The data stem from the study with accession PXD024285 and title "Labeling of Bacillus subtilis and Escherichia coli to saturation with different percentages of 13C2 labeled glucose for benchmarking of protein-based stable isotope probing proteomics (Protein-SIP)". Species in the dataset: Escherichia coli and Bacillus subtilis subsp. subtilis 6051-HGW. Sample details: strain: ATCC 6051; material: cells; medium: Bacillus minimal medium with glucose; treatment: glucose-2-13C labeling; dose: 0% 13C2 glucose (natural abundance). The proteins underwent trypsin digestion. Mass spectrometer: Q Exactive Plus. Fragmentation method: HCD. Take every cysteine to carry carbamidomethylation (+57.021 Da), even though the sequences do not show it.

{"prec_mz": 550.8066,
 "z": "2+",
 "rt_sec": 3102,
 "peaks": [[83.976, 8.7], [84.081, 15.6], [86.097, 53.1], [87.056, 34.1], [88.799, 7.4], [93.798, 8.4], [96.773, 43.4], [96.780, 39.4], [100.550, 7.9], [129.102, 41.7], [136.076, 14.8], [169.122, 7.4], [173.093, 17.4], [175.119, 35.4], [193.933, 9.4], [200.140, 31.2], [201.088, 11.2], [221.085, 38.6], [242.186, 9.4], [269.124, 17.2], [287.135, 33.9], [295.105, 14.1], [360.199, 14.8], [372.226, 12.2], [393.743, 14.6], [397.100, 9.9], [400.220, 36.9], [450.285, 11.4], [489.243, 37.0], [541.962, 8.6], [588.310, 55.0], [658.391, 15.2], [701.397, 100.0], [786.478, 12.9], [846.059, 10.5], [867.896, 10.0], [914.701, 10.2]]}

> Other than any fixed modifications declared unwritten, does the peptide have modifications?
No, none to report.

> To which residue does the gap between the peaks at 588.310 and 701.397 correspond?
The residue matching the gap of 113.087 is leucine or isoleucine (L/I), residue mass 113.084.

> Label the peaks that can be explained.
{"175.12": "y1", "360.20": "y3", "489.24": "y4", "588.31": "y5", "701.40": "y6", "173.09": "b2", "287.14": "b3", "400.22": "b4", "269.12": "b3-H2O", "372.23": "a4", "86.10": "L/I immonium", "87.06": "N immonium"}

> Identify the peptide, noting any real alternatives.
ATNILVEGQR
Assignment confidence: confident, 99%

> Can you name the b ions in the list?
b2, b3 and b4.

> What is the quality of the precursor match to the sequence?
Expected m/z 550.8066; deviation +0.1 ppm.